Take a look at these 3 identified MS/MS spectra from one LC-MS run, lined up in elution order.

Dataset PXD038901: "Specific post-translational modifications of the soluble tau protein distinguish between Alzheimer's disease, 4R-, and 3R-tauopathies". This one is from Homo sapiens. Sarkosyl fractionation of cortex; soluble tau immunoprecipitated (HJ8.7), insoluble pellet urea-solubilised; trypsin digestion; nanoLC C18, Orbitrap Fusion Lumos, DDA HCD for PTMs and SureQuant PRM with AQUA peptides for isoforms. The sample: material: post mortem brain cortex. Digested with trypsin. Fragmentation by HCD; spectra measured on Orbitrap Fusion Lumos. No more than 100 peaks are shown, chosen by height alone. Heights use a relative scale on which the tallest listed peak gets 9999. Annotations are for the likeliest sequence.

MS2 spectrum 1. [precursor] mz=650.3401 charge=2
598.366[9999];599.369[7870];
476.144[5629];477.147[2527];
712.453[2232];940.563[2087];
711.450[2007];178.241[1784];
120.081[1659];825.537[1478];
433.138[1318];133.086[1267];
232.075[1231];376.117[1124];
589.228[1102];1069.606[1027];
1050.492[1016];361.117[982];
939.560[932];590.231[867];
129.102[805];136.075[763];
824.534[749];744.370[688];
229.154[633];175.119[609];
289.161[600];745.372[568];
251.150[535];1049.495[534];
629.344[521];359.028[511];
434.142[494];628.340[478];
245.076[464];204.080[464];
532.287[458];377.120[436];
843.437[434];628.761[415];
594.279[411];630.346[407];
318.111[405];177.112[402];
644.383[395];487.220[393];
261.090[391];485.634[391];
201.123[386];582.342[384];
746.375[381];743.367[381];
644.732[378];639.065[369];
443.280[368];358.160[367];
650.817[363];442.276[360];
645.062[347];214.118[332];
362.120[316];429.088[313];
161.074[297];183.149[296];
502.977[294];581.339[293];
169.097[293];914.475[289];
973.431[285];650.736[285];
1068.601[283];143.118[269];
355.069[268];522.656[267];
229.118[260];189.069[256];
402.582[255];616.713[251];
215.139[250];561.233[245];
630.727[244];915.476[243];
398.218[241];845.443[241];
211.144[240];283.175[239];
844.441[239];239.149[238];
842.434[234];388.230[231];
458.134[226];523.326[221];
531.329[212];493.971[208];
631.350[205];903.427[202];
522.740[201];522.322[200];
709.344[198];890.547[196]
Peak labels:
- 175.12: y1
- 289.16: y2
- 388.23: y3
- 598.37: y5
- 711.45: y6
- 824.53: y7
- 939.56: y8
- 1068.60: y9
- 232.08: b2
- 361.12: b3
- 476.14: b4
- 589.23: b5
- 581.34: y5-NH3
- 458.13: b4-H2O
- 204.08: a2
- 561.23: a5
- 358.16: internal EDL
- 376.12: internal MED
- 362.12: b3 isotope
- 377.12: internal MED isotope
- 477.15: b4 isotope
- 590.23: b5 isotope
- 599.37: y5 isotope
Hits:
1. (+43.01)-GMEDLIPLVNR	good
Precursor error: +0.3 ppm
Cleavages seen: 8 of 10
Source protein: Dynamin-1 (DNM1, Q05193)
Protein's organism: Homo sapiens

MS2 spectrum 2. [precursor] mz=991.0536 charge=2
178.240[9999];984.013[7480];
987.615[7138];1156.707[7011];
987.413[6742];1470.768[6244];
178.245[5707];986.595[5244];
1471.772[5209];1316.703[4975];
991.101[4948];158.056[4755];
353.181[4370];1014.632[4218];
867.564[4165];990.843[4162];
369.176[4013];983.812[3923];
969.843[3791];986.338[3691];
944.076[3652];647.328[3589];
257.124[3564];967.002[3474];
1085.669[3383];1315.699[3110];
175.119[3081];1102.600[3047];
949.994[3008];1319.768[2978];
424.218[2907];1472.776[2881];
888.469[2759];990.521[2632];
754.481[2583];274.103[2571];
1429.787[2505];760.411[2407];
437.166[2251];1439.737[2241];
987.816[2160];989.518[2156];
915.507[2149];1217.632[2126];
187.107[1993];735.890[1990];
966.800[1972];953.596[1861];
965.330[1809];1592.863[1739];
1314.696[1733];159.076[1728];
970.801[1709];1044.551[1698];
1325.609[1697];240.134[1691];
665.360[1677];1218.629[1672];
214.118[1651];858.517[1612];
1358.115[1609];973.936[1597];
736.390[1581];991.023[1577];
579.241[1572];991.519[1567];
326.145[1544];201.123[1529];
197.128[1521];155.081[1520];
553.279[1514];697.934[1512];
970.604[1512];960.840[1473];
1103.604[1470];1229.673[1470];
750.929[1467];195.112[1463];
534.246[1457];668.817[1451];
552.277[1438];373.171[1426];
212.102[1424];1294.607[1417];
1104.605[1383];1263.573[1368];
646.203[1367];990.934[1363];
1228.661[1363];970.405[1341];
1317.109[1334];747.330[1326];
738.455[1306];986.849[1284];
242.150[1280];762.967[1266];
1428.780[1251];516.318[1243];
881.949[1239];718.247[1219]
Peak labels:
- 754.48: b7
- 867.56: b8
- 1014.63: b9
- 1085.67: b10
- 1156.71: b11
- 1319.77: b12
- 1592.86: b15
Hits:
1. VKSVINLLFAAYTGDVSAL	good
Precursor error: -0.3 ppm
Cleavages seen: 7 of 18
Source protein: Glutaminase kidney isoform, mitochondrial (GLS, O94925)
Protein's organism: Homo sapiens

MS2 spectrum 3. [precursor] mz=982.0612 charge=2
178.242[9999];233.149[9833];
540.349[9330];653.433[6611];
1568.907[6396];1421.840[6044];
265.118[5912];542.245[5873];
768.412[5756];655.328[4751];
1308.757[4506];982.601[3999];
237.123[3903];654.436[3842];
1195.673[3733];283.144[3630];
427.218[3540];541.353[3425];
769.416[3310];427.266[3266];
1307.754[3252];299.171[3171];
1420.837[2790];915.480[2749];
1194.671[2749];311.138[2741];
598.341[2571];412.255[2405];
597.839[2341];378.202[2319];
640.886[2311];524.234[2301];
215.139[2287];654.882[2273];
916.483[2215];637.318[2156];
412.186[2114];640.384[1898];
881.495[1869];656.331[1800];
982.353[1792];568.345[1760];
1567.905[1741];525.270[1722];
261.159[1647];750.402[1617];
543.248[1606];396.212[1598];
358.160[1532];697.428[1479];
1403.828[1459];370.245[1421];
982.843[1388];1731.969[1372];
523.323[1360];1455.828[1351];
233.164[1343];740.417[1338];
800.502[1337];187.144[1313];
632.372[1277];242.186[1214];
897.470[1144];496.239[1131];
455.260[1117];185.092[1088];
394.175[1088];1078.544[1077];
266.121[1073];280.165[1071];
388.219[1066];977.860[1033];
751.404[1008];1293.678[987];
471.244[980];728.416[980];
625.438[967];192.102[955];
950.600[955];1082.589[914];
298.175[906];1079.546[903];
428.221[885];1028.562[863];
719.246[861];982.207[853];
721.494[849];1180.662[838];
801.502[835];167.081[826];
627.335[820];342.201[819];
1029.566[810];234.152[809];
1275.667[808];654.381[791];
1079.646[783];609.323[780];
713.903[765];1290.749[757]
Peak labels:
- 233.15: y2
- 396.21: y3
- 242.19: b2
- 370.25: b3
- 427.27: b4
- 540.35: b5
- 653.43: b6
- 950.60: b9
- 1079.65: b10
- 1194.67: b11
- 597.84: b11++
- 1307.75: b12
- 654.38: b12++
- 1420.84: b13
- 1567.91: b14
- 215.14: y2-H2O
- 378.20: y3-H2O
- 525.27: y4-H2O
- 523.32: b5-NH3
- 625.44: a6
- 280.17: internal LPS-H2O
- 298.18: internal LPS
- 299.17: internal QGL
- 342.20: internal DLL
- 358.16: internal LED
- 394.18: internal FYT-H2O
- 412.19: internal FYT
- 412.26: internal QGLL
- 427.22: internal PSLE
- 471.24: internal LEDL
- 542.25: internal PSLED
- 655.33: internal PSLEDL
- 234.15: y2 isotope
- 428.22: internal PSLE isotope
- 541.35: b5 isotope
- 543.25: internal PSLED isotope
- 598.34: b11++ isotope
- 654.44: b6 isotope
- 656.33: internal PSLEDL isotope
- 1195.67: b11 isotope
- 1308.76: b12 isotope
Hits:
1. IKQGLLPSLEDLLFYTI	firm
Precursor error: +0.0 ppm
Cleavages seen: 12 of 16
Source protein: Glutaminase kidney isoform, mitochondrial (GLS, O94925)
Protein's organism: Homo sapiens